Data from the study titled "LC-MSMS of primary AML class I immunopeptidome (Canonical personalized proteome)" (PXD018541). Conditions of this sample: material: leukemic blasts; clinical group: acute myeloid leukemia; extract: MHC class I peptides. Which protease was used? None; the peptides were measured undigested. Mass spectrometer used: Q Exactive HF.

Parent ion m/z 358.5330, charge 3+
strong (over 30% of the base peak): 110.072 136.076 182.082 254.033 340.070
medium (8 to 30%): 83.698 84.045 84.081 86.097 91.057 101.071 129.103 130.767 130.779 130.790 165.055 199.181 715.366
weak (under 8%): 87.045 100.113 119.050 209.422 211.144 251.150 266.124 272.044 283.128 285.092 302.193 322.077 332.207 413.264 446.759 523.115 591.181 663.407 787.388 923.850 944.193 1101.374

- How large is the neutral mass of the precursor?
  The expression (m/z − 1.00728) × 3 evaluates to 1072.577 Da.

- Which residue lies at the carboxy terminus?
  Tyrosine, symbol Y.

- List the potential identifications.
  RQKIHQTY (confident)

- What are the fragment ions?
  182.082 is y1 | 283.128 is y2 | 413.264 is b3 | 663.407 is b5 | 332.207 is b5 2+ | 446.759 is b7 2+ | 84.045 is immonium Q-NH3 | 84.081 is immonium K-NH3 | 86.097 is immonium L/I | 101.071 is immonium Q | 110.072 is immonium H | 136.076 is immonium Y